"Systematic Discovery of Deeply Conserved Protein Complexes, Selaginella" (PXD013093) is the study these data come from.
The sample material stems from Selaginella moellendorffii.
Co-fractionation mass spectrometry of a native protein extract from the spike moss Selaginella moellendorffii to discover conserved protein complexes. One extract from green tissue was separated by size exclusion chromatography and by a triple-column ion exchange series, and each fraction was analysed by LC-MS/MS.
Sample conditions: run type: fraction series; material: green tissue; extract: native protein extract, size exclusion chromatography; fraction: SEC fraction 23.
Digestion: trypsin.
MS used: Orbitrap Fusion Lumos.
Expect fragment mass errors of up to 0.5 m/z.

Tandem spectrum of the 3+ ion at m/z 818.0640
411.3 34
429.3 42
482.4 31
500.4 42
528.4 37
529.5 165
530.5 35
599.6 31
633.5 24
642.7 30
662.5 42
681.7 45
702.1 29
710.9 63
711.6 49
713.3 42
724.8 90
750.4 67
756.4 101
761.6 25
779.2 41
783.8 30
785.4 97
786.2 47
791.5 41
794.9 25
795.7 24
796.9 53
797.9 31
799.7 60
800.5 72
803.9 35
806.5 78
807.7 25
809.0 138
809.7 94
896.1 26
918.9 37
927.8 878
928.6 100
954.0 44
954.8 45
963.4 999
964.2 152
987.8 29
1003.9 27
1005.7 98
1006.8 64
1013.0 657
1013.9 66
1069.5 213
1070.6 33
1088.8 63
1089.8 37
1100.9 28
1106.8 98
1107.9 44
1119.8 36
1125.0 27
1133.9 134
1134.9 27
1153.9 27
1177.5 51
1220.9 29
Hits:
- VSELVAPEAHHYNPFVSPESDK (0.99)
Mods: none
Formula: C110H162N28O36
Monoisotopic mass: 2451.1707 Da
Mass error: -0.2 ppm
Cleavages seen: 8 of 21
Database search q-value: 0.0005
Ions assigned: 429.3 is b4, 528.4 is b5, 724.8 is b13++, 756.4 is y20+++, 785.4 is y21+++, 896.1 is b16++, 927.8 is y16++, 963.4 is y17++, 1005.7 is y9, 1006.8 is y9 M+1, 1013.0 is y18++, 1069.5 is y19++, 1133.9 is y20++